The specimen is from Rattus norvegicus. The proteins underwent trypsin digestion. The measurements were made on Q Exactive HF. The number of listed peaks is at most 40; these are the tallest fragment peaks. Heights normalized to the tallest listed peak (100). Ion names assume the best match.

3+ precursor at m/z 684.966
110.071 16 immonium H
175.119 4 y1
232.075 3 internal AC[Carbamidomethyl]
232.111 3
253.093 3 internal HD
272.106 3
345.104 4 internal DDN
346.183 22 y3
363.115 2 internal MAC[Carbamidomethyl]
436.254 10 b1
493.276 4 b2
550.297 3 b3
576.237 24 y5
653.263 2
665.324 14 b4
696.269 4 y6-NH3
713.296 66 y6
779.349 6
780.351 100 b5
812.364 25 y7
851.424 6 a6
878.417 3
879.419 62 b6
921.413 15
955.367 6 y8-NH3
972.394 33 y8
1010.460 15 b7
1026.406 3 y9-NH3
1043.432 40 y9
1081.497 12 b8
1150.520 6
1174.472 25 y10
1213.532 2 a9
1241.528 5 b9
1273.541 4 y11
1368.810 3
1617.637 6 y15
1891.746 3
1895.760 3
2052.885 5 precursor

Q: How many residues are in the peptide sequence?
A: 16 residues in total.

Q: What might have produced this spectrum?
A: [TMTpro]-MGGDDVMAC[Carbamidomethyl]VHDDNGR
How sure: 0.99

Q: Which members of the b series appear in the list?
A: b1, b2, b3, b4, b5, b6, b7, b8 and b9.

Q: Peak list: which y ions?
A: y1, y3, y5, y6, y7, y8, y9, y10, y11 and y15.

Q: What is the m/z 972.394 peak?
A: m/z 972.394 is identified as y8, representing the last 8 residues (CVHDDNGR), charge 1+.

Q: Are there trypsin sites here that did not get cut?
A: None.